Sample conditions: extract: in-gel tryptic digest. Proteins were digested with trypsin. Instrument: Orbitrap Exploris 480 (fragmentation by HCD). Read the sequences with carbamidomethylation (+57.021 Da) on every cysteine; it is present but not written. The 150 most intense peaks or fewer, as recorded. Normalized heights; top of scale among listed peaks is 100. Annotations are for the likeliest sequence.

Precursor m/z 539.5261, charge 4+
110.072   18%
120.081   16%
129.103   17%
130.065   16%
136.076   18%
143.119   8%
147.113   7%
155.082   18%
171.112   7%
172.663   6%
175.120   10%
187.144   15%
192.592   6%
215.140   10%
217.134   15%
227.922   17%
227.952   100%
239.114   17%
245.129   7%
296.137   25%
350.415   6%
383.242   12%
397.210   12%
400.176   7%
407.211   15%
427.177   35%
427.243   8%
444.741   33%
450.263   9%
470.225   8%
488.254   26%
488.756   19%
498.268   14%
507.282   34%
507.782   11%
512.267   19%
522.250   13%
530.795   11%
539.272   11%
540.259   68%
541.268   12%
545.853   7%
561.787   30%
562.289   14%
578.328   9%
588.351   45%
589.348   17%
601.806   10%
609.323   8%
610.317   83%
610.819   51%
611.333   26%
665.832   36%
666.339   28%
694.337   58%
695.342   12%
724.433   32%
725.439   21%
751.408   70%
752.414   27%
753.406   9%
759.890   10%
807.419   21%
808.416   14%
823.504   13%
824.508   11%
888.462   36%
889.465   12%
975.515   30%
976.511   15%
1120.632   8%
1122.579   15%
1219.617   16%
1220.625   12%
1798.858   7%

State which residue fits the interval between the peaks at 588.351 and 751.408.
The gap amounts to 163.057; the matching residue is tyrosine (Y) at residue mass 163.063.

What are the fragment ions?
  110.07 imm(H)
  120.08 imm(F)
  136.08 imm(Y)
  143.12 internal GL-CO
  155.08 internal PG
  171.11 internal GL
  175.12 y1
  217.13 internal PF-CO
  239.11 b2
  245.13 internal PF
  296.14 b3
  397.21 internal PGLE
  407.21 y10(3+)
  427.18 b4
  444.74 y7(2+)
  488.25 y8(2+)
  488.76 y8(2+)+i
  522.25 b5-H2O
  561.79 y9(2+)
  562.29 y9(2+)+i
  588.35 y5
  601.81 y10-NH3(2+)
  610.32 y10(2+)
  610.82 y10(2+)+i
  665.83 y11-H2O(2+)
  666.34 a7
  694.34 b7
  695.34 b7+i
  751.41 y6
  752.41 y6+i
  759.89 y13(2+)
  807.42 b8
  808.42 b8+i
  888.46 y7
  889.47 y7+i
  975.52 y8
  976.51 y8+i
  1122.58 y9
  1219.62 y10
  1220.63 y10+i

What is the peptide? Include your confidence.
1. THGMLPGLEPFSHYSLNVR (firm)

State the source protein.
Neuronal cell adhesion molecule (Nrcam, A0AAX6QSS5, Heterocephalus glaber), residues 911 to 929 (not unique: other genes encoding it, 1).

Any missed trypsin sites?
Missed cleavages: none.

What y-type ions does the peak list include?
y1, y5, y6, y7, y8, y9, y10 and y13.

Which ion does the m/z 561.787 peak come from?
The peak at m/z 561.787 is y9(2+): the last 9 residues (FSHYSLNVR), charge 2+.